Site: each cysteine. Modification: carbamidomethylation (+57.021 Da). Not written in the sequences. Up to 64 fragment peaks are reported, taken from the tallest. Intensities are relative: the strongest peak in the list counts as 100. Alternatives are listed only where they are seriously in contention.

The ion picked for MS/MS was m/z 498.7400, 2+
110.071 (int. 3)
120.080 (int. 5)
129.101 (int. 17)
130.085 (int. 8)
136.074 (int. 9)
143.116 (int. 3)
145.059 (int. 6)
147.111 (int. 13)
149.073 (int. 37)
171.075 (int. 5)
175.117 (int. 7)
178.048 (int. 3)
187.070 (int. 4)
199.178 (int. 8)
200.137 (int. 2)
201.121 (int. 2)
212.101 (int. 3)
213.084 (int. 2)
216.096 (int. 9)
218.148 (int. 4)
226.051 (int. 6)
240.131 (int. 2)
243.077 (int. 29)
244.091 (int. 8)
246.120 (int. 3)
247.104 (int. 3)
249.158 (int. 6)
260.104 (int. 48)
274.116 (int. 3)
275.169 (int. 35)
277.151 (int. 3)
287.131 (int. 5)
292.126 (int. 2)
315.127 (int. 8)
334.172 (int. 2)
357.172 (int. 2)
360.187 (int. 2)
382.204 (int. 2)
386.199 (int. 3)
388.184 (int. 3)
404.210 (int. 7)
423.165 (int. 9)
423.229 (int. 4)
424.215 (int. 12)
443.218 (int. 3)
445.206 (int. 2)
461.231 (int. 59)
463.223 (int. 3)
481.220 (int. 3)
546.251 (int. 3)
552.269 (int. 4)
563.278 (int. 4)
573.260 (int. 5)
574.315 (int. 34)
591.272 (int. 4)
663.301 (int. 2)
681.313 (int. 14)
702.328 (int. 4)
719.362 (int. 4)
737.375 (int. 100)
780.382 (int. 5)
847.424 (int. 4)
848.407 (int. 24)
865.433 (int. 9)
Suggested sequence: MQYIGEGAK, 0.99
Calculated mass: 995.4746 Da
Cleavages seen: 8 of 8
Measured neutral mass: 995.465 Da
Residues whose order the peaks leave open: none
Labelled peaks: 129.101 is y1-H2O | 130.085 is y1-NH3 | 136.074 is imm(Y) | 147.111 is y1 | 187.070 is internal-GE | 200.137 is y2-H2O | 201.121 is y2-NH3 | 218.148 is y2 | 243.077 is b2-NH3 | 244.091 is internal-GEG | 249.158 is internal-YI-CO | 260.104 is b2 | 275.169 is y3 | 277.151 is internal-YI | 292.126 is internal-QY | 315.127 is internal-GEGA | 334.172 is internal-YIG | 357.172 is internal-IGEG | 360.187 is y7-H2O²⁺ | 386.199 is y4-H2O | 404.210 is y4 | 423.165 is b3 | 424.215 is y8-H2O²⁺ | 443.218 is y5-H2O | 461.231 is y5 | 574.315 is y6 | 719.362 is y7-H2O | 737.375 is y7 | 847.424 is y8-H2O | 848.407 is y8-NH3 | 865.433 is y8

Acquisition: Organism(s): Homo sapiens. Fragmentation | HCD.